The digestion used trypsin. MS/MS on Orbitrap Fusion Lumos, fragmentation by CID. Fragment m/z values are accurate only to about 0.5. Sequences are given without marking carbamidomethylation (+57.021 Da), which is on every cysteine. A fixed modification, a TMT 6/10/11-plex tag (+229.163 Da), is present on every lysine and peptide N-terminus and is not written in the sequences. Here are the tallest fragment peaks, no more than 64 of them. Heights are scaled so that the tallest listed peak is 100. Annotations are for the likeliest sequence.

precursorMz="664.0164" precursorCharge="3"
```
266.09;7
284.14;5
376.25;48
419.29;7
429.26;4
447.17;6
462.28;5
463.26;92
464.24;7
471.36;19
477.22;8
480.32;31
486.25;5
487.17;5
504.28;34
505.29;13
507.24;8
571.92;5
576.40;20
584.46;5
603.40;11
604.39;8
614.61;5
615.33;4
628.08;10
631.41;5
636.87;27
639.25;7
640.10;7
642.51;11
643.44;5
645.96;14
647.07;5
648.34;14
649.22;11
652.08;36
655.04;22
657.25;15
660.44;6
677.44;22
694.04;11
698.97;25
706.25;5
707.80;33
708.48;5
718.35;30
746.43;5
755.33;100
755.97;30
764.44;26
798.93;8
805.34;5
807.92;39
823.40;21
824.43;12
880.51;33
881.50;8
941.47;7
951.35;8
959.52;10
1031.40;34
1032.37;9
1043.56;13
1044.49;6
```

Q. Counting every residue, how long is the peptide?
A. It has 15 residues.

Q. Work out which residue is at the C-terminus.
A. Lysine, written K.

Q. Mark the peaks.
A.
m/z 376.25: y1
m/z 463.26: y2
m/z 464.24: y2+i
m/z 471.36: y7-18(2+)
m/z 477.22: b2
m/z 480.32: y7(2+)
m/z 507.24: b8-18(2+)
m/z 576.40: y3
m/z 628.08: y10-18(2+)
m/z 631.41: b4
m/z 636.87: y10(2+)
m/z 648.34: b11-18(2+)
m/z 657.25: b11(2+)
m/z 660.44: y4-17
m/z 677.44: y4
m/z 698.97: b12-18(2+)
m/z 707.80: b12(2+)
m/z 718.35: b5
m/z 755.33: b13-18(2+)
m/z 764.44: b13(2+)
m/z 798.93: b14-18(2+)
m/z 807.92: b14(2+)
m/z 959.52: y7
m/z 1031.40: b8
m/z 1032.37: b8+i

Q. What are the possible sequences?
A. CSPGSPTDPNATLSK - 0.99

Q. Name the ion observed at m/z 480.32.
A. The ion at m/z 480.32 is y7(2+), corresponding to the last 7 residues (PNATLSK), charge 2+.

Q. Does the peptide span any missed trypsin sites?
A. No site was missed.

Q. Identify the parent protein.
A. Forkhead box protein J2 (FOXJ2, Q9P0K8), residues 42 to 56.

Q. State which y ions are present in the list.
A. y1, y2, y3, y4, y7 and y10.